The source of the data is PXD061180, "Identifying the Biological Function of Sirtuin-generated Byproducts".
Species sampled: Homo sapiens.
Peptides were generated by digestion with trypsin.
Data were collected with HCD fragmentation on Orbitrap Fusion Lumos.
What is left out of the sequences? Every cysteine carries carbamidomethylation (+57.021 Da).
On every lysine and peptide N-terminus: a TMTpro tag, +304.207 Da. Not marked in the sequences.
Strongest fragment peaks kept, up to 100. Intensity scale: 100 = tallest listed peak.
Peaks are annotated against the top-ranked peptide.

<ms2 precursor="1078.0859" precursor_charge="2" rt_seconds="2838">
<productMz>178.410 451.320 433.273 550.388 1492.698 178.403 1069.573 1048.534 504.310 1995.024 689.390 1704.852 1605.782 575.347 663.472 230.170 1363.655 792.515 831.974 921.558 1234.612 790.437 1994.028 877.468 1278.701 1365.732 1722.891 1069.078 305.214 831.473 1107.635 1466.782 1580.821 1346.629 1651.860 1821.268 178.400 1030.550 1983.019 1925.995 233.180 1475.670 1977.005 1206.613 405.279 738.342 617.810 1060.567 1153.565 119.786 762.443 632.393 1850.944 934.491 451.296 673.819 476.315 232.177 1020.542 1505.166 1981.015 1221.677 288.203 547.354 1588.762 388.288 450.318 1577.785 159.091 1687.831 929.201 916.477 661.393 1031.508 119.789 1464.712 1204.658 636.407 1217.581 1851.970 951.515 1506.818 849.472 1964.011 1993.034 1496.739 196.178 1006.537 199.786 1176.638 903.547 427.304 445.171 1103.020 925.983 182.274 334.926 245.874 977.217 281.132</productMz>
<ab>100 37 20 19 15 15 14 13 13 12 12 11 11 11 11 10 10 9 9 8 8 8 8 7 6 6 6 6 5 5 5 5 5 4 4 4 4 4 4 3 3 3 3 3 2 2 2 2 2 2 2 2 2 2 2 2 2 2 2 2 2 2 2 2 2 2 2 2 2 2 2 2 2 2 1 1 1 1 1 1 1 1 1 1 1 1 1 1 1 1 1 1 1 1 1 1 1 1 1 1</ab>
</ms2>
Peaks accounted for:
451.32,y1 +K
550.39,y2 +V
663.47,y3 +L
792.52,y4 +E
921.56,y5 +E
1107.64,y6 +W
1221.68,y7 +N
1278.70,y8 +G
1365.73,y9 +S
1466.78,y10 +T
1580.82,y11 +N
1651.86,y12 +A
1722.89,y13 +A
433.27,b1 +Q
504.31,b2 +A
575.35,b3 +A
689.39,b4 +N
790.44,b5 +T
877.47,b6 +S
934.49,b7 +G
1048.53,b8 +N
1234.61,b9 +W
1363.66,b10 +E
1492.70,b11 +E
1605.78,b12 +L
1704.85,b13 +V
903.55,y5-18
1204.66,y7-17
916.48,b7-18
1031.51,b8-17
1217.58,b9-17
1346.63,b10-17
1475.67,b11-17
1588.76,b12-17
1687.83,b13-17
405.28,a1
476.32,a2
547.35,a3
661.39,a4
762.44,a5
849.47,a6
1020.54,a8
1206.61,a9
1464.71,a11
1577.79,a12
1069.08,p-18^2+
1069.57,p-17^2+
445.17,int(WEE)
159.09,W immonium
305.21,whole tag
Top hit: QAANTSGNWEELVK
Confidence: confident
Calculated monoisotopic mass: 2154.1566 Da
Mass error: +0.3 ppm
Source protein: Clathrin heavy chain 1 (CLTC, Q00610)
Location: 1142-1155
Protein's organism: Homo sapiens
Cleavage: one end was not made by the enzyme